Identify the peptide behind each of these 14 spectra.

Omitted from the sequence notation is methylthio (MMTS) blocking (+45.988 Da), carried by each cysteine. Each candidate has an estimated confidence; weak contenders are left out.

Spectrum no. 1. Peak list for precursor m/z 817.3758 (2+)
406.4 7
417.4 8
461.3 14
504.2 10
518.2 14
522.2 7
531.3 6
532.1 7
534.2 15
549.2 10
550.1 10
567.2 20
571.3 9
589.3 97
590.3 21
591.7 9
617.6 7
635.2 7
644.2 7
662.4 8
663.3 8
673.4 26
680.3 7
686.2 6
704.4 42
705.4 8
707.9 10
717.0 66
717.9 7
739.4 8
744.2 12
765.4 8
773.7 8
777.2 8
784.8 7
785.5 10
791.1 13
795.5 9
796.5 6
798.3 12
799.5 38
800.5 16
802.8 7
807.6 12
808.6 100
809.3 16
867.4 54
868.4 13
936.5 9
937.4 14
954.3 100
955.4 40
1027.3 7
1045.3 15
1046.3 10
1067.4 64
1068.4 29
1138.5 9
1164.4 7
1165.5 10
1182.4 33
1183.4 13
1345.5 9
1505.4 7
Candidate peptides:
1. SNSYDLSYDATNRK (confidence 0.99)
Chemical formula: C68H104N20O27 | Measured neutral mass: 1632.737 Da
Peaks accounted for:
- 808.6: precursor-H2O(2+)
- 954.3: y8
- 589.3: y5
- 717.0: y12(2+)
- 1067.4: y9
- 867.4: y7
- 704.4: y6
- 955.4: y8+i
- 1182.4: y10
- 1068.4: y9+i
- 673.4: y11(2+)
- 590.3: y5+i
- 567.2: b5
- 1045.3: b9
- 534.2: y9(2+)
- 518.2: y4
- 937.4: y8-NH3
- 868.4: y7+i
- 1183.4: y10+i
- 744.2: b13(2+)
- 550.1: b5-NH3
- 1165.5: y10-NH3
- 707.9: y12-H2O(2+)
- 549.2: b5-H2O
- 1046.3: b9+i
- 936.5: y8-H2O
- 571.3: y5-H2O
- 591.7: y10(2+)
- 1345.5: y11
- 705.4: y6+i
- 663.3: b6-NH3
- 773.7: y13(2+)
- 417.4: y3
- 739.4: a7
- 662.4: b6-H2O
- 680.3: b6
- 1027.3: b9-H2O
- 1164.4: y10-H2O
- 686.2: y6-H2O

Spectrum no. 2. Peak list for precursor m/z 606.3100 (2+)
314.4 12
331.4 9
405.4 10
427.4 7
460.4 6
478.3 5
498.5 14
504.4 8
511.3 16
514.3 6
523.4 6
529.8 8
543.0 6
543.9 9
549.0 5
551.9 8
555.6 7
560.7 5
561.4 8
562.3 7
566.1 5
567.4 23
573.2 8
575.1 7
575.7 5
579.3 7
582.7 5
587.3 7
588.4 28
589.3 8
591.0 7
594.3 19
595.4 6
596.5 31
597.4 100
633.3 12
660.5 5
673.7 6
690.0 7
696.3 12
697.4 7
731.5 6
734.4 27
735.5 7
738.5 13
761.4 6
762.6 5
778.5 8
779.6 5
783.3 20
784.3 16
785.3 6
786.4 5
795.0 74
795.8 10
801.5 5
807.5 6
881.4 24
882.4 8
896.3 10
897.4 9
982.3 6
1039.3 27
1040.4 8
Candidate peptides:
1. TAGTFTEVMVR (confidence 0.99)
Chemical formula: C52H86N14O17S | Measured neutral mass: 1210.605 Da
Peaks accounted for:
- 597.4: precursor-H2O(2+)
- 734.4: y6
- 1039.3: y9
- 881.4: y7
- 633.3: y5
- 405.4: y3
- 504.4: y4
- 1040.4: y9+i
- 882.4: y7+i
- 735.5: y6+i
- 579.3: b6
- 807.5: b8
- 478.3: b5

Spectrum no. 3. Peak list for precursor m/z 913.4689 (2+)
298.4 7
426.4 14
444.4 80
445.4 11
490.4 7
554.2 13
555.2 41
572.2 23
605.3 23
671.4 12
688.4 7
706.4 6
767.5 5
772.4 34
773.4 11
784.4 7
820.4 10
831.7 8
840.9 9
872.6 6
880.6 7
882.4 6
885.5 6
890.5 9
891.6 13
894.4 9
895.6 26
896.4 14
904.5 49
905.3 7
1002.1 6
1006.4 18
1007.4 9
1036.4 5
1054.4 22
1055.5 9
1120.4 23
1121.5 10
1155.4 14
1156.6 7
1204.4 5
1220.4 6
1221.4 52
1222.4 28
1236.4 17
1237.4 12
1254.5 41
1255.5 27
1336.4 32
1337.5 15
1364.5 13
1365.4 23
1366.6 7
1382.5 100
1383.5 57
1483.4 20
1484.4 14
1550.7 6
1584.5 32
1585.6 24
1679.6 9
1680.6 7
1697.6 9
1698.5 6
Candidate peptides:
1. KITFDTNSFTVQPAEK (confidence 0.99)
Chemical formula: C82H128N20O27 | Measured neutral mass: 1824.923 Da
Peaks accounted for:
- 1382.5: b12
- 444.4: y4
- 1383.5: b12+i
- 1221.4: y11
- 904.5: precursor-H2O(2+)
- 1254.5: b11
- 555.2: y5-NH3
- 772.4: y7
- 1584.5: y14
- 1336.4: y12
- 1222.4: y11+i
- 1255.5: b11+i
- 1585.6: y14+i
- 1120.4: y10
- 605.3: b5
- 1365.4: b12-NH3
- 572.2: y5
- 1054.4: b9
- 1483.4: y13
- 1006.4: y9
- 1236.4: b11-H2O
- 1337.5: y12+i
- 1484.4: y13+i
- 1155.4: b10
- 1364.5: b12-H2O
- 554.2: y5-H2O
- 1237.4: b11-H2O+i
- 671.4: y6
- 445.4: y4+i
- 773.4: y7+i
- 1121.5: y10+i
- 820.4: b7
- 1007.4: y9+i
- 1055.5: b9+i
- 1697.6: y15
- 1679.6: b15
- 1156.6: b10+i
- 1366.6: b12-NH3+i
- 688.4: b6-H2O
- 490.4: b4
- 706.4: b6
- 1550.7: b14
- 1698.5: y15+i
- 1036.4: b9-H2O
- 1204.4: y11-NH3

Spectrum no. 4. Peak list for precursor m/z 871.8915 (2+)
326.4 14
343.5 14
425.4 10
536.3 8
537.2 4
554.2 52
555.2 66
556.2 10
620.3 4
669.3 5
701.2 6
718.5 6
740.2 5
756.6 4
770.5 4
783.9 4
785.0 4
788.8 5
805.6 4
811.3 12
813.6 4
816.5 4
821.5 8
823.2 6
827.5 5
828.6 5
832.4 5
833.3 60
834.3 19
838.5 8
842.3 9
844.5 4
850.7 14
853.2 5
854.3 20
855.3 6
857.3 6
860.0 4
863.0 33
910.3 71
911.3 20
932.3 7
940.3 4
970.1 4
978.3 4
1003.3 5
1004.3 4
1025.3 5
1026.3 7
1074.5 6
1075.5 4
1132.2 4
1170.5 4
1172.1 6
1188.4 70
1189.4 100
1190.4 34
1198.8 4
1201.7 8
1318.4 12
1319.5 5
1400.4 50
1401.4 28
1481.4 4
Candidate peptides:
1. WRPDYDVAADEYSR (confidence 0.99)
Chemical formula: C77H107N21O26 | Measured neutral mass: 1741.768 Da
Peaks accounted for:
- 1189.4: b10
- 910.3: y8
- 1188.4: y10
- 555.2: b4
- 833.3: b6
- 554.2: y4
- 1400.4: y12
- 1190.4: b10+i
- 863.0: precursor-H2O(2+)
- 1401.4: y12+i
- 911.3: y8+i
- 834.3: b6+i
- 811.3: y7
- 1318.4: b11
- 556.2: b4+i
- 425.4: y3
- 536.3: y4-H2O
- 932.3: b7
- 1074.5: b9
- 718.5: b5
- 1003.3: b8
- 1025.3: y9
- 1319.5: b11+i
- 740.2: y6
- 669.3: y5
- 816.5: b6-NH3
- 1170.5: y10-H2O
- 1004.3: b8+i
- 1481.4: b12
- 1075.5: b9+i

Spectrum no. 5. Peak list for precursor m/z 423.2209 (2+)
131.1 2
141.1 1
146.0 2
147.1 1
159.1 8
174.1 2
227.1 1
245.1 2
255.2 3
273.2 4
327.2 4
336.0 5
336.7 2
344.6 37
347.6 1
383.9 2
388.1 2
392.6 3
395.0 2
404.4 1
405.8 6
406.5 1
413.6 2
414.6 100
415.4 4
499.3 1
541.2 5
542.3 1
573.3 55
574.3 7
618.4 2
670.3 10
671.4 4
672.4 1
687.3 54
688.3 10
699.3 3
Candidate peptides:
1. GTNPESIK (confidence 0.99)
Chemical formula: C35H60N10O14 | Measured neutral mass: 844.427 Da
Peaks accounted for:
- 414.6: precursor-H2O(2+)
- 573.3: y5
- 687.3: y6
- 344.6: y6(2+)
- 670.3: y6-NH3
- 688.3: y6+i
- 159.1: b2
- 574.3: y5+i
- 273.2: b3
- 699.3: b7
- 255.2: b3-H2O
- 245.1: a3

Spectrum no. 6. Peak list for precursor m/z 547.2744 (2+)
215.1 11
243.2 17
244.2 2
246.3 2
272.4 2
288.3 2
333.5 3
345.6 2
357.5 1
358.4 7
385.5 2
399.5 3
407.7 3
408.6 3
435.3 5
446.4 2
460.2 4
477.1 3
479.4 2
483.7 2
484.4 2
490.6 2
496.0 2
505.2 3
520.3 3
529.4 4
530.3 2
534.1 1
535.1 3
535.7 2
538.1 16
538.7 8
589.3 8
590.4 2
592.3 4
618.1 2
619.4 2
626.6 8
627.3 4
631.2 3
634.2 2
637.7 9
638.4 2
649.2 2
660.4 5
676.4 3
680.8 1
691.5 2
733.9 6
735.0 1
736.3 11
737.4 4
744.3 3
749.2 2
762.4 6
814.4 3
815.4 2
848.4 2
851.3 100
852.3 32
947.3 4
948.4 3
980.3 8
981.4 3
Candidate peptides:
1. LEDFEDVVK (confidence 0.99)
Chemical formula: C49H76N10O18 | Measured neutral mass: 1092.534 Da
Peaks accounted for:
- 851.3: y7
- 852.3: y7+i
- 243.2: b2
- 538.1: precursor-H2O(2+)
- 215.1: a2
- 736.3: y6
- 589.3: y5
- 980.3: y8
- 947.3: b8
- 460.2: y4
- 737.4: y6+i
- 477.1: a4
- 948.4: b8+i
- 505.2: b4
- 981.4: y8+i
- 848.4: b7
- 634.2: b5
- 590.4: y5+i
- 749.2: b6

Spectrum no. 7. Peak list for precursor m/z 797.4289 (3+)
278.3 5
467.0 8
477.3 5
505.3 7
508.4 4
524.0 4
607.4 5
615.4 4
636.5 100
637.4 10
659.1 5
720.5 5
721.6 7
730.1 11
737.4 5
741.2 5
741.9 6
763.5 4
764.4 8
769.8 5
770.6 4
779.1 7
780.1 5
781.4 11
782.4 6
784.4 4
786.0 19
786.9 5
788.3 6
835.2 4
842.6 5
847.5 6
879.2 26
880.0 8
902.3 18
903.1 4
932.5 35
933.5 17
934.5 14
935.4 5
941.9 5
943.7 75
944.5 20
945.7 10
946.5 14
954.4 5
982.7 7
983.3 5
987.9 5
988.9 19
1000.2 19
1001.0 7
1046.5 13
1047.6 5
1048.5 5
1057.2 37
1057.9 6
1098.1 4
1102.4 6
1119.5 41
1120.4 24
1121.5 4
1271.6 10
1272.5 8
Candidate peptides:
1. YNNIEFKPIPGANPDLVLFTK (confidence 0.99)
Chemical formula: C113H172N26O31 | Measured neutral mass: 2389.265 Da
Peaks accounted for:
- 636.5: y12(2+)
- 943.7: y17(2+)
- 1119.5: b9
- 1057.2: y19(2+)
- 932.5: y8
- 879.2: y16(2+)
- 1120.4: b9+i
- 1000.2: y18(2+)
- 933.5: y8+i
- 1046.5: y9
- 730.1: b13(2+)
- 781.4: b6
- 1271.6: y12
- 1272.5: y12+i
- 505.3: b4
- 782.4: b6+i
- 1047.6: y9+i
- 607.4: y5
- 941.9: b17(2+)

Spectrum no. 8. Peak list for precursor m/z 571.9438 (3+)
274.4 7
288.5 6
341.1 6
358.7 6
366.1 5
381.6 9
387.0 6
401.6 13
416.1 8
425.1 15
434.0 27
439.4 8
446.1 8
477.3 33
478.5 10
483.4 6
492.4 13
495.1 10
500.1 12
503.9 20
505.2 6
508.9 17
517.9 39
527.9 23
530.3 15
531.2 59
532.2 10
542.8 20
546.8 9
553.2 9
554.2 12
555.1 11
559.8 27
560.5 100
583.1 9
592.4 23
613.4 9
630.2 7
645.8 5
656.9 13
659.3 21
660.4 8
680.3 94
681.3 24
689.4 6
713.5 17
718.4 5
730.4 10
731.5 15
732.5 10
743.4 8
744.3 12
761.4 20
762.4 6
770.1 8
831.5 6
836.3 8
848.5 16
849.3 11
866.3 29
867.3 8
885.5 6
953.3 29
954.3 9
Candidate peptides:
1. QKLFLMSWCPDTAK (confidence 0.90)
Chemical formula: C77H120N18O20S3 | Measured neutral mass: 1712.810 Da
Peaks accounted for:
- 680.3: y6
- 531.2: y5
- 517.9: b8(2+)
- 477.3: y8(2+)
- 866.3: y7
- 953.3: y8
- 434.0: y7(2+) or y4
- 681.3: y6+i
- 592.4: b9(2+)
- 761.4: b6
- 542.8: y9(2+)
- 508.9: b8-H2O(2+)
- 848.5: b7
- 744.3: b6-NH3
- 532.2: y5+i
- 954.3: y8+i
- 743.4: b6-H2O
- 867.3: y7+i
- 689.4: b11-H2O(2+)
- 831.5: b7-NH3
- 762.4: b6+i

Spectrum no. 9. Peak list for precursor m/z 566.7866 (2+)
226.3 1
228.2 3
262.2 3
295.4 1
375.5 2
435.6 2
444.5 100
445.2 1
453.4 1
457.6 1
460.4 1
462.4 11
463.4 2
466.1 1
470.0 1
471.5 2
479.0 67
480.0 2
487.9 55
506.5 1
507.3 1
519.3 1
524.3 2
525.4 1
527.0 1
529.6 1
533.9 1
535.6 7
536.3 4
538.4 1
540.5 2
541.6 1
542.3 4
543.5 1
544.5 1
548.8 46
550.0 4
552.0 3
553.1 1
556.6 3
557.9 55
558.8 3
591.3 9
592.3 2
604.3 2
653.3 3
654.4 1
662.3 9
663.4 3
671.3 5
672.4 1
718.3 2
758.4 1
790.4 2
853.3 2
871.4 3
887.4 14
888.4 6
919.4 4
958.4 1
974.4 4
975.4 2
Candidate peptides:
1. GTSPQAESLSR (confidence 0.90)
Chemical formula: C45H77N15O19 | Measured neutral mass: 1131.559 Da
Peaks accounted for:
- 444.5: y8(2+)
- 479.0: y9-H2O(2+)
- 487.9: y9(2+)
- 557.9: precursor-H2O(2+)
- 887.4: y8
- 462.4: y4
- 591.3: y5
- 662.3: y6
- 888.4: y8+i
- 671.3: b7
- 974.4: y9
- 542.3: b6
- 653.3: b7-H2O
- 262.2: y2
- 871.4: b9
- 663.4: y6+i
- 228.2: b3-H2O
- 463.4: y4+i
- 524.3: b6-H2O
- 853.3: b9-H2O
- 592.3: y5+i
- 975.4: y9+i
- 654.4: b7-H2O+i
- 543.5: b6+i
- 672.4: b7+i

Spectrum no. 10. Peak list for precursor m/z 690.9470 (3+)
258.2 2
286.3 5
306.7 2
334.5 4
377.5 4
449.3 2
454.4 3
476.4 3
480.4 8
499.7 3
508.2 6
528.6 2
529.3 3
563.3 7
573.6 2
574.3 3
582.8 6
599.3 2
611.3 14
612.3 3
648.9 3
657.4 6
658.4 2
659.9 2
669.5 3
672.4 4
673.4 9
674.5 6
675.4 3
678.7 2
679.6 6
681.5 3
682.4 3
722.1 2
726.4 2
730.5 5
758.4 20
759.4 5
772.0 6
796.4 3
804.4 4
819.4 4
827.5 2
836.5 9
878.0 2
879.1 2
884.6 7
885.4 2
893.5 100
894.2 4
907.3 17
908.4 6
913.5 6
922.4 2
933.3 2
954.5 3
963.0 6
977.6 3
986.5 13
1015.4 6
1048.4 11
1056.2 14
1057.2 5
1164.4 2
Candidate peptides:
1. VWNEKNDECCFMYAVK (confidence 0.99)
Chemical formula: C89H131N21O26S5 | Measured neutral mass: 2069.819 Da
Peaks accounted for:
- 893.5: y14(2+)
- 758.4: y6
- 907.3: y7
- 611.3: y5
- 1056.2: y8
- 986.5: y15(2+)
- 836.5: y13(2+)
- 480.4: y4
- 908.4: y7+i
- 913.5: b14(2+)
- 963.0: b15(2+)
- 772.0: y12(2+)
- 582.8: b9(2+)
- 1015.4: b8
- 759.4: y6+i
- 1057.2: y8+i
- 796.4: b12(2+)
- 612.3: y5+i
- 529.3: b4
- 1164.4: b9
- 258.2: a2
- 878.0: b13(2+)

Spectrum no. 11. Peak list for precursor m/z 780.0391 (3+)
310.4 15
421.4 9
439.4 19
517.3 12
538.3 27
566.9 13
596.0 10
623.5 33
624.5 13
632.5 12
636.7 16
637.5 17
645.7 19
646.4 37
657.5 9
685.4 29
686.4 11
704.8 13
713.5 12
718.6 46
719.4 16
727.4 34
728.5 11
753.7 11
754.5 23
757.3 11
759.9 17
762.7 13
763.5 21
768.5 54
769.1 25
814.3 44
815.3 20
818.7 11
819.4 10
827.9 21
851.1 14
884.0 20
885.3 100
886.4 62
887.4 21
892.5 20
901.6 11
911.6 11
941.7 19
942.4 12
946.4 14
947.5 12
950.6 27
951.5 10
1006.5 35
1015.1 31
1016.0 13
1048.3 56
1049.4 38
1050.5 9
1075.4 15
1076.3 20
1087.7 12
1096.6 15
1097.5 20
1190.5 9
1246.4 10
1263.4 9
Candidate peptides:
1. KQLFEGGWENTYAEFVEYK (confidence 0.99)
Chemical formula: C110H152N24O33 | Measured neutral mass: 2337.095 Da
Peaks accounted for:
- 885.3: y7
- 886.4: y7+i
- 1048.3: y8
- 718.6: b12-H2O(2+)
- 814.3: y6
- 1049.4: y8+i
- 646.4: b5
- 727.4: b12(2+)
- 1015.1: b17(2+)
- 685.4: y5
- 950.6: b16(2+)
- 538.3: y4
- 827.9: b14(2+)
- 815.3: y6+i
- 645.7: b11(2+)
- 439.4: y3
- 1075.4: b9
- 1096.6: b18(2+) or y18-H2O(2+)
- 946.4: b8
- 762.7: b13(2+)
- 517.3: b4
- 632.5: y10(2+)
- 818.7: y13(2+) or b14-H2O(2+)
- 686.4: y5+i
- 911.6: y15(2+)
- 1263.4: y10

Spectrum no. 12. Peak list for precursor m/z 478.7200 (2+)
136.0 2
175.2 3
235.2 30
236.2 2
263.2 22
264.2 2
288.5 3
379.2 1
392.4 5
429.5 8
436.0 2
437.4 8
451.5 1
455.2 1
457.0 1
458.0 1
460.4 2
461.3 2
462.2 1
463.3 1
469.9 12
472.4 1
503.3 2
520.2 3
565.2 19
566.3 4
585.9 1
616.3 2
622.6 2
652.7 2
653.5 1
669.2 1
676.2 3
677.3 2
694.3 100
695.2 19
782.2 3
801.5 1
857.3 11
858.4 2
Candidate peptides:
1. VYEQCLR (confidence 0.99)
Chemical formula: C40H65N11O12S2 | Measured neutral mass: 955.425 Da
Peaks accounted for:
- 694.3: y5
- 235.2: a2
- 263.2: b2
- 695.2: y5+i
- 565.2: y4
- 469.9: precursor-H2O(2+)
- 857.3: y6
- 429.5: y6(2+)
- 437.4: y3
- 392.4: b3
- 566.3: y4+i
- 520.2: b4
- 676.2: y5-H2O
- 175.2: y1
- 782.2: b6
- 858.4: y6+i
- 136.0: imm(Y)

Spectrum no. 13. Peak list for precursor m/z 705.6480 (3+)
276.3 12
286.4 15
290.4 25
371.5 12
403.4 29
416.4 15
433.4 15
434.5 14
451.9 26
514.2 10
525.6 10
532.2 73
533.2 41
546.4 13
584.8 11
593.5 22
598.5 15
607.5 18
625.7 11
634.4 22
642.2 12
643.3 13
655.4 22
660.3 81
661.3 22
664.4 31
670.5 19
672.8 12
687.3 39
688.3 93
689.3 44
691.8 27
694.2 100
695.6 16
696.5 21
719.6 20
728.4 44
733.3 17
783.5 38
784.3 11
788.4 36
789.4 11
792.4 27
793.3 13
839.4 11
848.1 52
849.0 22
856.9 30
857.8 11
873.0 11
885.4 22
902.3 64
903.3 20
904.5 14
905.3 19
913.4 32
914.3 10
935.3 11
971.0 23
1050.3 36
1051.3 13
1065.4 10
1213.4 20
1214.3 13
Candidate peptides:
1. KIESSGMDSDYNQQEIDR (confidence 0.99)
Chemical formula: C85H135N25O36S | Measured neutral mass: 2113.922 Da
Peaks accounted for:
- 660.3: y5
- 532.2: y4
- 902.3: y7
- 848.1: b8 or b15-H2O(2+)
- 728.4: b13(2+)
- 783.5: b14-H2O(2+)
- 788.4: y6
- 1050.3: b10
- 913.4: b16(2+)
- 664.4: b12(2+)
- 856.9: b15(2+)
- 792.4: b14(2+)
- 691.8: y11(2+)
- 451.9: y7(2+)
- 971.0: b17(2+)
- 885.4: y7-NH3
- 655.4: b12-H2O(2+)
- 634.4: y10(2+)
- 661.3: y5+i
- 1213.4: b11
- 903.3: y7+i
- 607.5: b11(2+)
- 733.3: b7
- 598.5: b11-H2O(2+)
- 1051.3: b10+i
- 1214.3: b11+i
- 643.3: y5-NH3
- 642.2: y5-H2O
- 935.3: b9
- 873.0: y15(2+)
- 789.4: y6+i
- 1065.4: y8
- 525.6: b10(2+)
- 514.2: y4-H2O

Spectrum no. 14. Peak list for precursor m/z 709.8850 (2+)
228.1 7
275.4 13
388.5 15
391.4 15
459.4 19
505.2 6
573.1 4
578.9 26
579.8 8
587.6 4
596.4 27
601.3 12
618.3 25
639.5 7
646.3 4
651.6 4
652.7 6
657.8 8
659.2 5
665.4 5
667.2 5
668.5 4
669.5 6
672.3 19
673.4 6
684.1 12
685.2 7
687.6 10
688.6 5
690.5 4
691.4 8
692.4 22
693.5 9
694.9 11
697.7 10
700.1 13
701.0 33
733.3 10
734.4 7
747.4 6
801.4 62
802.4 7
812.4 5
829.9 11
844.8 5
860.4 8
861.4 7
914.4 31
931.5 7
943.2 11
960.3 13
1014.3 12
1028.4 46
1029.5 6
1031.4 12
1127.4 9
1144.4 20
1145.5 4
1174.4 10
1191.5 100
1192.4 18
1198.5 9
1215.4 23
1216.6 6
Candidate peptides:
1. NIYNLENVALAGK (confidence 0.99)
Chemical formula: C63H103N17O20 | Measured neutral mass: 1417.755 Da
Peaks accounted for:
- 1191.5: y11
- 801.4: y8
- 1028.4: y10
- 701.0: precursor-H2O(2+)
- 914.4: y9
- 596.4: y11(2+)
- 618.3: b5
- 1215.4: b11
- 1144.4: b10
- 459.4: y5
- 672.3: y7
- 1192.4: y11+i
- 960.3: b8
- 1014.3: b9-NH3
- 601.3: b5-NH3
- 1031.4: b9
- 1127.4: b10-NH3
- 1198.5: b11-NH3
- 228.1: b2
- 802.4: y8+i
- 673.4: y7+i
- 1029.5: y10+i
- 747.4: b6
- 652.7: y12(2+)
- 505.2: b4
- 1216.6: b11+i
- 1145.5: b10+i

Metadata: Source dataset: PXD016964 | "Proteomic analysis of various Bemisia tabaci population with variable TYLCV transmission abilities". The sample comes from Bemisia tabaci. Sample details: material: whole adult insects; medium: cotton seedlings. Digested with trypsin. The instrument used was LTQ Orbitrap Velos. Expect fragment mass errors of up to 0.5 m/z.